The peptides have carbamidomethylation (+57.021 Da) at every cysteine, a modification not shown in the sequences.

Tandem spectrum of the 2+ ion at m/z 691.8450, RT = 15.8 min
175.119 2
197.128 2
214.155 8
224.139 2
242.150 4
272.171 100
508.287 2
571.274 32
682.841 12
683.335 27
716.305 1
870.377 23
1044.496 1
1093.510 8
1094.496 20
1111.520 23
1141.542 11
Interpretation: QLPGPQKCSDPR (probable, 90%)
PTMs: only the fixed ones | Molecular formula: C57H95N19O19S | Calculated mass: 1381.6772 Da | Mass error: -1.3 ppm | Intensity explained: 91% | Backbone bonds with an ion: 4 of 11 | Observed mass: 1381.675 Da | Order taken from the database: Q1-L2, G4-D10
Matched peaks: 272.171 [y2]; 571.274 [y10++]; 683.335 [p-NH3++]; 1111.520 [b10]; 1094.496 [b10-NH3]; 682.841 [p-H2O++]; 1141.542 [y10]; 1093.510 [b10-H2O]; 214.155 [a2]; 242.150 [b2]; 508.287 [int. PGPQK]; 175.119 [y1]; 224.139 [b2-H2O]; 716.305 [int. PQKCSD]; 1044.496 [y9]

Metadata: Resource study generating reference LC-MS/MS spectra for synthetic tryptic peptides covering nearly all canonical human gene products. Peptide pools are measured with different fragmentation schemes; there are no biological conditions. The sample: run type: standard. Fragmentation = HCD. Sample: chemically synthesised peptides.